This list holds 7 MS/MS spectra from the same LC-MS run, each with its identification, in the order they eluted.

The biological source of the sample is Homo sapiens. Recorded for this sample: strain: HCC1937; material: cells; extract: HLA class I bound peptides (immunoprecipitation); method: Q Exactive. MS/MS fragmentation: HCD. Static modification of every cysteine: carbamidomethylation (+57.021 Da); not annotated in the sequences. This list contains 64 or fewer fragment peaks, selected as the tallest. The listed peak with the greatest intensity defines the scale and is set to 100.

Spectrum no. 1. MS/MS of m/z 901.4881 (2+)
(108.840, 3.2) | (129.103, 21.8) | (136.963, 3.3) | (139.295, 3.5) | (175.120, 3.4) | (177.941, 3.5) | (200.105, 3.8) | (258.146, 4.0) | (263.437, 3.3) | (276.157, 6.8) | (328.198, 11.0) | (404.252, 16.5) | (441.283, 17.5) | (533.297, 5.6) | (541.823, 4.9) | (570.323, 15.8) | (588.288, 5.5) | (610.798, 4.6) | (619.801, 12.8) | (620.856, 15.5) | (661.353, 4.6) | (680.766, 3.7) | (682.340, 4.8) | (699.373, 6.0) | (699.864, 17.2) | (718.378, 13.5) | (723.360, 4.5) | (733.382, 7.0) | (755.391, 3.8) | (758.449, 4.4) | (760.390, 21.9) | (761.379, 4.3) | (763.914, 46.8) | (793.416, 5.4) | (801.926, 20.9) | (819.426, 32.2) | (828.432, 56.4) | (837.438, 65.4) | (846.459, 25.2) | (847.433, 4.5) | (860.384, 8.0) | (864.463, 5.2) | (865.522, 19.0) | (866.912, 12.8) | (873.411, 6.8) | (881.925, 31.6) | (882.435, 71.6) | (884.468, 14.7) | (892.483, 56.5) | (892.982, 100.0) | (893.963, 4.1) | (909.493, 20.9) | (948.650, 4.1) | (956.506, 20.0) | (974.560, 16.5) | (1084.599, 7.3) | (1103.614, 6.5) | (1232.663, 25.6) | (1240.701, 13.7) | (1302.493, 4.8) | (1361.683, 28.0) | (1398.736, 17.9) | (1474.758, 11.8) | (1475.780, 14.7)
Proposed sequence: KAQIEEEKKNAEKEK [99%]
Modified residues: none
Monoisotopic mass: 1800.9581 Da
Error: +1.9 ppm
Assignments: 129.103 (y1-H2O) | 200.105 (int(AQ)) | 258.146 (y2-H2O) | 276.157 (y2) | 328.198 (b3) | 404.252 (y3) | 441.283 (b4) | 533.297 (y4) | 570.323 (b5) | 682.340 (b6-NH3) | 699.373 (b6) | 699.864 (b12++) | 718.378 (y6) | 755.391 (b13-NH3++) | 763.914 (b13++) | 793.416 (y13-NH3++) | 801.926 (y13++) | 819.426 (b14-H2O++) | 828.432 (b14++) | 837.438 (y14++) | 846.459 (y7) | 892.483 (precursor-H2O++) | 892.982 (precursor-NH3++) | 956.506 (b8) | 974.560 (y8) | 1084.599 (b9) | 1103.614 (y9) | 1232.663 (y10) | 1361.683 (y11) | 1398.736 (b12) | 1474.758 (y12)

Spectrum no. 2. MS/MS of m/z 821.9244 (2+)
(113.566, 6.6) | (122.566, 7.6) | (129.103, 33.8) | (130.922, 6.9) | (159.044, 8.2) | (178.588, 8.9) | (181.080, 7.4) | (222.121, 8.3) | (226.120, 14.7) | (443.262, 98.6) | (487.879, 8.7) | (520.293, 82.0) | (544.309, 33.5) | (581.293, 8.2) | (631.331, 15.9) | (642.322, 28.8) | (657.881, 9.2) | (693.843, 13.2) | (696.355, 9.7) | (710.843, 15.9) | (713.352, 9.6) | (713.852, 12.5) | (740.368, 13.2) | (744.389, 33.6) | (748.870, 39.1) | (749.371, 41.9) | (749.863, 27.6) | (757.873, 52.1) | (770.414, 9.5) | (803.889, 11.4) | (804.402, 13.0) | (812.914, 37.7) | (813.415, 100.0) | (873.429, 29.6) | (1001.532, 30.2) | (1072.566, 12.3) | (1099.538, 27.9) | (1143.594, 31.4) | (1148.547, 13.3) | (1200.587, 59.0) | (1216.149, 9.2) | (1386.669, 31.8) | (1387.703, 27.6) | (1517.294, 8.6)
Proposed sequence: KQNEAAKEAETPQAK [99%]
Modified residues: none
Monoisotopic mass: 1641.8322 Da
Error: +1.2 ppm
Assignments: 129.103 (y1-H2O) | 226.120 (int(PQ)) | 443.262 (y4) | 544.309 (y5) | 642.322 (b6) | 693.843 (y13++) | 713.352 (b13++) | 713.852 (b13++ isotope) | 744.389 (y7) | 748.870 (b14++) | 749.371 (y14-NH3++) | 757.873 (y14++) | 770.414 (b7) | 812.914 (precursor-H2O++) | 813.415 (precursor-NH3++) | 873.429 (y8) | 1001.532 (y9) | 1072.566 (y10) | 1099.538 (b10) | 1143.594 (y11) | 1200.587 (b11) | 1386.669 (y13)

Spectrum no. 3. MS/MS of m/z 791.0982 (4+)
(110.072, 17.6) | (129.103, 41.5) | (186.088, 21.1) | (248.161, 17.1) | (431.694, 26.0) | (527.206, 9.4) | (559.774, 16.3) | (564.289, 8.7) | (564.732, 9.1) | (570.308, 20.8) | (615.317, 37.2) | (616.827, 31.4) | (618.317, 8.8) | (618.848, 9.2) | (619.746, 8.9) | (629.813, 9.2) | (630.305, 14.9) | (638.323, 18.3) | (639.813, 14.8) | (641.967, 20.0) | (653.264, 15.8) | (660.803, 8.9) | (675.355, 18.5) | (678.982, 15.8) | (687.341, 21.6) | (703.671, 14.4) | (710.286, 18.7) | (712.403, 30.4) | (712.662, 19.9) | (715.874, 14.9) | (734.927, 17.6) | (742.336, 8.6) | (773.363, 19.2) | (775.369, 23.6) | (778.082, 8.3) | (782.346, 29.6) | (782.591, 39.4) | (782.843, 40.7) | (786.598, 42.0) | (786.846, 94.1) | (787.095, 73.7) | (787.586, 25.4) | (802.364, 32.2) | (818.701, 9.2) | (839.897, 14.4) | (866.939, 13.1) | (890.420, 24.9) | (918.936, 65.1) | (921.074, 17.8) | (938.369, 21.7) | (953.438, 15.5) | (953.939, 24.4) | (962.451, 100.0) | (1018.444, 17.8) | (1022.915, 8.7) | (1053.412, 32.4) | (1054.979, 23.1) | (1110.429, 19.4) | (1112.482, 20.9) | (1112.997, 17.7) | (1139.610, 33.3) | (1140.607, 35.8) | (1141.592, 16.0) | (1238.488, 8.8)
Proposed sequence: ANSEHNGPMDGQSGTETKSDSTKDSSQHTK [99%]
Modified residues: none
Monoisotopic mass: 3160.3599 Da
Error: +1.2 ppm
Assignments: 110.072 (immonium H) | 129.103 (y1-H2O) | 186.088 (b2) | 248.161 (y2) | 527.206 (b10++) | 559.774 (y10++) | 619.746 (b12++) | 641.967 (y18+++) | 653.264 (b6) | 660.803 (y12++) | 687.341 (y6) | 703.671 (y20+++) | 710.286 (b7) | 775.369 (y14++) | 786.598 (precursor-H2O++++) | 786.846 (precursor-NH3++++) | 787.095 (precursor-NH3++++ isotope) | 802.364 (y7) | 839.897 (y15++) | 890.420 (y16++) | 918.936 (y17++) | 938.369 (b9) | 953.438 (y18-H2O++) | 953.939 (y18-NH3++) | 962.451 (y18++) | 1053.412 (b10) | 1054.979 (y20++) | 1110.429 (b11) | 1238.488 (b12)

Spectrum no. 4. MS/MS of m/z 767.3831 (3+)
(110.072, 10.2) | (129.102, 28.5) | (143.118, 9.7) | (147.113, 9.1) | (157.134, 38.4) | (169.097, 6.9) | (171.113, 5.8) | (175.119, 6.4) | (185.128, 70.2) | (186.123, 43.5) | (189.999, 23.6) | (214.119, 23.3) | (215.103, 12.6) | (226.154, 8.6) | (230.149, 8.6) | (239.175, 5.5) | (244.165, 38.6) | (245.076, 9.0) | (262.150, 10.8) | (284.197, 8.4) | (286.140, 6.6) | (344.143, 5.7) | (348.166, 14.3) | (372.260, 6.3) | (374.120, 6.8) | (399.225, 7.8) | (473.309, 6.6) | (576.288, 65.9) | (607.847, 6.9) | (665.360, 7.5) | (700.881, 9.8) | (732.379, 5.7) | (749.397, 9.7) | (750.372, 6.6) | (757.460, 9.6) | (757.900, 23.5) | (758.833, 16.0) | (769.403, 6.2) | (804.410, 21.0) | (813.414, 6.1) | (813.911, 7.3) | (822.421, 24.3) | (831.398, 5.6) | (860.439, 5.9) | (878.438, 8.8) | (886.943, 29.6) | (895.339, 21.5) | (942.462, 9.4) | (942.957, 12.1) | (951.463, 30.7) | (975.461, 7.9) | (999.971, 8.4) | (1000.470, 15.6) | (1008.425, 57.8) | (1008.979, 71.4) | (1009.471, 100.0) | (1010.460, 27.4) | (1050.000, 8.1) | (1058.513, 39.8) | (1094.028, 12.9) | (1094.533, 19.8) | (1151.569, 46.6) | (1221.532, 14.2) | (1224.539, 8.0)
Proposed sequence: LAVDEEENADNNTKANVTKPK [99%]
Modified residues: none
Monoisotopic mass: 2299.1292 Da
Error: -0.7 ppm
Assignments: 129.102 (y1-H2O) | 143.118 (int(AV-CO)) | 147.113 (y1) | 157.134 (a2) | 171.113 (int(AV)) | 185.128 (b2) | 186.123 (int(NV-CO)) | 214.119 (int(NV)) | 215.103 (int(VD)) | 226.154 (y2-H2O) | 230.149 (int(TK)) | 244.165 (y2) | 245.076 (int(DE)) | 284.197 (b3) | 286.140 (int(AVD)) | 344.143 (int(VDE)) | 372.260 (y3) | 374.120 (int(DEE)) | 399.225 (b4) | 473.309 (y4) | 607.847 (y11++) | 665.360 (y12++) | 700.881 (y13++) | 757.460 (y7) | 757.900 (y14++) | 813.414 (y15-H2O++) | 813.911 (y15-NH3++) | 822.421 (y15++) | 886.943 (y16++) | 942.462 (y17-H2O++) | 942.957 (y17-NH3++) | 951.463 (y17++) | 999.971 (y18-H2O++) | 1000.470 (y18-NH3++) | 1008.979 (y18++) | 1050.000 (y19-NH3++) | 1058.513 (y19++) | 1094.028 (y20++) | 1094.533 (y20++ isotope)

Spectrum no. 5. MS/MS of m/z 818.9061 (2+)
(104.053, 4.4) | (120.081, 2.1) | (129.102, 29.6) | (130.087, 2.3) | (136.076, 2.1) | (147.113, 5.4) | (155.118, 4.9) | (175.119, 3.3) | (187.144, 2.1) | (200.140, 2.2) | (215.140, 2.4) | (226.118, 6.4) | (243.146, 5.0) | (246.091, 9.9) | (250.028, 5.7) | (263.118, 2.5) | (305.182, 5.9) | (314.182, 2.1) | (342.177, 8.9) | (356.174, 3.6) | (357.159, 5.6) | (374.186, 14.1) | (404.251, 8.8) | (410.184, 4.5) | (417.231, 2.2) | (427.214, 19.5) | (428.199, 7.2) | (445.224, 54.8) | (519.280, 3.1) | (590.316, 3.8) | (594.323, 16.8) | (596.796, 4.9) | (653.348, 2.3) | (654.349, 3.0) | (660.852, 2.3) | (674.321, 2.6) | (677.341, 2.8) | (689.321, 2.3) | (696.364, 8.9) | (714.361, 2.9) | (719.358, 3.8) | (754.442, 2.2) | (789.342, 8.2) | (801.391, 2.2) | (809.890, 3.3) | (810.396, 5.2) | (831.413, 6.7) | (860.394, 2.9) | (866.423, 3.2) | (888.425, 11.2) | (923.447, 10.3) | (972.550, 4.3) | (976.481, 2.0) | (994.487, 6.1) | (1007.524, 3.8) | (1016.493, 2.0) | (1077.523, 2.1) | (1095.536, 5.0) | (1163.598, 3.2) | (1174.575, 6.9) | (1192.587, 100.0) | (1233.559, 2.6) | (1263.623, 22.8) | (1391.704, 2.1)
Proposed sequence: MNKAPTAGFEADVGTK [99%]
Modified residues: none
Monoisotopic mass: 1635.7927 Da
Error: +3.0 ppm
Assignments: 104.053 (immonium M) | 120.081 (immonium F) | 129.102 (y1-H2O) | 130.087 (y1-NH3) | 147.113 (y1) | 200.140 (int(KA)) | 243.146 (int(NK)) | 246.091 (b2) | 305.182 (y3) | 314.182 (int(NKA)) | 356.174 (b3-H2O) | 357.159 (b3-NH3) | 374.186 (b3) | 404.251 (y4) | 417.231 (a4) | 427.214 (b4-H2O) | 428.199 (b4-NH3) | 445.224 (b4) | 519.280 (y5) | 590.316 (y6) | 596.796 (y12++) | 696.364 (y14++) | 714.361 (b7) | 719.358 (y7) | 810.396 (precursor-NH3++) | 866.423 (y8) | 923.447 (y9) | 976.481 (y10-H2O) | 994.487 (y10) | 1077.523 (y11-H2O) | 1095.536 (y11) | 1174.575 (y12-H2O) | 1192.587 (y12) | 1233.559 (b12) | 1263.623 (y13)

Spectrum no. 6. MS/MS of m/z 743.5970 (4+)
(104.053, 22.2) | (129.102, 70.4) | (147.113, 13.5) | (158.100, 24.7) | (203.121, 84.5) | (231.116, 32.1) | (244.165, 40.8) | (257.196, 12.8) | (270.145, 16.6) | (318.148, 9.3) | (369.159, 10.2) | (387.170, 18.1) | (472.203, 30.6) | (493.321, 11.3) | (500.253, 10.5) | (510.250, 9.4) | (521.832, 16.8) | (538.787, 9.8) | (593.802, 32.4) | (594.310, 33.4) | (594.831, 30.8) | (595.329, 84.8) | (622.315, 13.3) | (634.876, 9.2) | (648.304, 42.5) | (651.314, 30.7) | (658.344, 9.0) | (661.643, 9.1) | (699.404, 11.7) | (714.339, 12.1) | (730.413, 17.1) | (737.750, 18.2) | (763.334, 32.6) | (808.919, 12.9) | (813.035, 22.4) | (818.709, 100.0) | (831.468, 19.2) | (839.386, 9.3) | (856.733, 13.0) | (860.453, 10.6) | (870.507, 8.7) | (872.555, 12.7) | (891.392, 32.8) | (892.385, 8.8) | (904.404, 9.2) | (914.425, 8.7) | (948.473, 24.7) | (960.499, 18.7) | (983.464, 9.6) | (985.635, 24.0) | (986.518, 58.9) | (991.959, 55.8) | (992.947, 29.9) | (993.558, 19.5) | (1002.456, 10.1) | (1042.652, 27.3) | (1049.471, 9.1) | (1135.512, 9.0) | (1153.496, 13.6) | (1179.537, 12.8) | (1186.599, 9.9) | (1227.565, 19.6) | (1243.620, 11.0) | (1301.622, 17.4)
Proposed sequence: MVSSLPSTADPSHQTMPANKQN[Deamidated]GSSNQR [90%]
Modified residues: deamidation on N22
Monoisotopic mass: 2970.3560 Da
Error: +1.0 ppm
Assignments: 104.053 (immonium M) | 203.121 (a2) | 231.116 (b2) | 318.148 (b3) | 387.170 (b4-H2O) | 472.203 (int(PSTAD)) | 500.253 (b5-H2O) | 510.250 (y9++) | 648.304 (y6) | 651.314 (y12++) | 661.643 (y18+++) | 763.334 (y7) | 818.709 (y23+++) | 891.392 (y8) | 914.425 (y26+++) | 991.959 (y18++) | 1002.456 (y9-NH3) | 1049.471 (y19++) | 1135.512 (y21++) | 1227.565 (y23++) | 1301.622 (y12)

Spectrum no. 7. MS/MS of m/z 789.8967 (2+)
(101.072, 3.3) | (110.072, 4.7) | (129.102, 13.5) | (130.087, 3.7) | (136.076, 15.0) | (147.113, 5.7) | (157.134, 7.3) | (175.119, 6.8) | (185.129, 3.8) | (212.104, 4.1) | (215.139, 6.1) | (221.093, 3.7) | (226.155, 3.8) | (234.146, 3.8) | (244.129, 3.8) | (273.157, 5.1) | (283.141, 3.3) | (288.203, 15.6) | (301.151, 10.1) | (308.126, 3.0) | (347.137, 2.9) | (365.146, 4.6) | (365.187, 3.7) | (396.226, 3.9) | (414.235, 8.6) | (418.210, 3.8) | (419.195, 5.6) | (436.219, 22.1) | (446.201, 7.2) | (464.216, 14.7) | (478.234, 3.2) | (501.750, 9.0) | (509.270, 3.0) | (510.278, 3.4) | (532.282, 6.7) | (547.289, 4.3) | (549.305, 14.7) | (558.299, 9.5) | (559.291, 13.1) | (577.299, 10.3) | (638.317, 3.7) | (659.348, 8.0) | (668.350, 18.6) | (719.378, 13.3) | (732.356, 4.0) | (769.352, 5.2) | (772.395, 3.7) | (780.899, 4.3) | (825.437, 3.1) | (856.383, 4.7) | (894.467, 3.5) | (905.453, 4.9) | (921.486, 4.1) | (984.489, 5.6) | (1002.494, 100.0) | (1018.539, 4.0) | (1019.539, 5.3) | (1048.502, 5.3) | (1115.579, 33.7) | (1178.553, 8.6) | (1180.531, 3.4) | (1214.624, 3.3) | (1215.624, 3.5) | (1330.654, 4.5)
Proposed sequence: YGSGVLPDAPKEMSK [99%]
Modified residues: none
Monoisotopic mass: 1577.7759 Da
Error: +1.8 ppm
Assignments: 129.102 (y1-H2O) | 130.087 (y1-NH3) | 136.076 (immonium Y) | 147.113 (y1) | 221.093 (b2) | 226.155 (int(PK)) | 234.146 (y2) | 244.129 (int(SGV)) | 301.151 (int(GSGV)) | 308.126 (b3) | 347.137 (b4-H2O) | 365.146 (b4) | 365.187 (y3) | 436.219 (a5) | 446.201 (b5-H2O) | 464.216 (b5) | 501.750 (y9++) | 549.305 (a6) | 558.299 (y10++) | 559.291 (b6-H2O) | 577.299 (b6) | 638.317 (int(PDAPKE)) | 719.378 (y6) | 780.899 (precursor-H2O++) | 905.453 (y8) | 984.489 (y9-H2O) | 1002.494 (y9) | 1115.579 (y10) | 1214.624 (b12) | 1215.624 (b12 isotope)